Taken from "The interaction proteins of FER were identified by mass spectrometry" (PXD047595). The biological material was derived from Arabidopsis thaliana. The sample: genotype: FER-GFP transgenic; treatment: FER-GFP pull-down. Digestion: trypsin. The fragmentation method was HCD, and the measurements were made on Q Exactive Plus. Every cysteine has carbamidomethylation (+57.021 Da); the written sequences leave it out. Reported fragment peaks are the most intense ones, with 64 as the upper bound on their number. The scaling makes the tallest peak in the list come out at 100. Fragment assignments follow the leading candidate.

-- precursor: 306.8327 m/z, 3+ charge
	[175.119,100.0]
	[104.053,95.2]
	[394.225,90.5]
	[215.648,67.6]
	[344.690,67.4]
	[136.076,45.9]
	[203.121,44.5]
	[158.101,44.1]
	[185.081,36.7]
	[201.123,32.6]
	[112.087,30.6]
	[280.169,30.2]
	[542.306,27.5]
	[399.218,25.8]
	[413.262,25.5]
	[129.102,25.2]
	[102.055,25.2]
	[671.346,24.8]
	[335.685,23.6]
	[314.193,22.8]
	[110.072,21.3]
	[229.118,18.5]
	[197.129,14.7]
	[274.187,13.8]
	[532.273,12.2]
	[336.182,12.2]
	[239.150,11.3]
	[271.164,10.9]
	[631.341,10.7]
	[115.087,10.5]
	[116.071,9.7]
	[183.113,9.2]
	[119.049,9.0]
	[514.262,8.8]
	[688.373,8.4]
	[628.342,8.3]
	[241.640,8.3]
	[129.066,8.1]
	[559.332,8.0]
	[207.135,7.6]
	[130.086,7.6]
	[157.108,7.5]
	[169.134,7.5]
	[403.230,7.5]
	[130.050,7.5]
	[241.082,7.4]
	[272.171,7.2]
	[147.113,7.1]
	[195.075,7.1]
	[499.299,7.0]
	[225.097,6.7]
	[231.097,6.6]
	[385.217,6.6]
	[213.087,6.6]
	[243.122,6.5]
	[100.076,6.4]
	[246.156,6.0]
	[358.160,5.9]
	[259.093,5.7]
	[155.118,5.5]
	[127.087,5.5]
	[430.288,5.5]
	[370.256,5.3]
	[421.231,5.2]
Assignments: 175.12 is y1, 430.29 is y3, 215.65 is y3++, 559.33 is y4, 280.17 is y4++, 688.37 is y5, 344.69 is y5++, 394.23 is y6++, 157.11 is y1-H2O, 314.19 is y2-NH3, 413.26 is y3-NH3, 207.14 is y3-NH3++, 542.31 is y4-NH3, 271.16 is y4-H2O++, 671.35 is y5-NH3, 335.69 is y5-H2O++, 385.22 is y6-H2O++, 203.12 is a2, 201.12 is internal VE-CO, 229.12 is internal VE, 231.10 is internal EE-CO, 241.08 is internal EE-H2O, 259.09 is internal EE, 358.16 is internal VEE, 514.26 is internal EEVR, 102.06 is imm. E, 104.05 is imm. M, 112.09 is imm. R-NH3
Possible sequences:
  MVEEVRR (99%)
Precursor error: +1.1 ppm
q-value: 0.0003
Order not fixed by the main ion series: V5-R6